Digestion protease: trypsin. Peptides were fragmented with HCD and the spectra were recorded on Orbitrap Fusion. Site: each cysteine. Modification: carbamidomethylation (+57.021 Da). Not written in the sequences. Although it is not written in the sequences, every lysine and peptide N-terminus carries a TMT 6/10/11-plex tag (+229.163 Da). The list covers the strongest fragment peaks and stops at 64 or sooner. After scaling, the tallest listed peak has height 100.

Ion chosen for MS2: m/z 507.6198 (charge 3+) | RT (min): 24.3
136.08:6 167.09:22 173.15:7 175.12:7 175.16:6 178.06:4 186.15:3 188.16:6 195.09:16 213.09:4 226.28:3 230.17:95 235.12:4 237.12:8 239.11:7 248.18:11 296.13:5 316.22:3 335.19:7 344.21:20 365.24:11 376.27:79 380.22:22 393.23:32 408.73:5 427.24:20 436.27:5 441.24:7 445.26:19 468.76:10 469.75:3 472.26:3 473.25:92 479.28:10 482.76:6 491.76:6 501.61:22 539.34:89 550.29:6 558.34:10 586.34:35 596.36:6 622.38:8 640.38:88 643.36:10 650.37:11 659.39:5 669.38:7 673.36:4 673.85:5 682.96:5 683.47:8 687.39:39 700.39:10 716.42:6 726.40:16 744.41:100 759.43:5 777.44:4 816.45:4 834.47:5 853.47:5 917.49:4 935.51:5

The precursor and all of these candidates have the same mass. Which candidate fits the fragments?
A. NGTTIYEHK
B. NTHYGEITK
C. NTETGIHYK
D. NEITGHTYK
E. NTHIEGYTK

Best fit: D

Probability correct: 0.99
Peak assignments: 376.27: y1, 539.34: y2, 640.38: y3, 777.44: y4, 834.47: y5, 935.51: y6, 344.21: b1, 473.25: b2, 586.34: b3, 687.39: b4, 744.41: b5, 441.24: b6++, 491.76: b7++, 622.38: y3-H2O, 759.43: y4-H2O, 380.22: y4-H2O++, 816.45: y5-H2O, 408.73: y5-H2O++, 917.49: y6-H2O, 669.38: b4-H2O, 726.40: b5-H2O, 482.76: b7-H2O++, 316.22: a1, 445.26: a2, 558.34: a3, 659.39: a4, 716.42: a5, 501.61: precursor-H2O+++, 167.09: int GH-CO, 195.09: int GH, 239.11: int HT, 296.13: int TGH, 136.08: imm. Y, 230.17: whole tag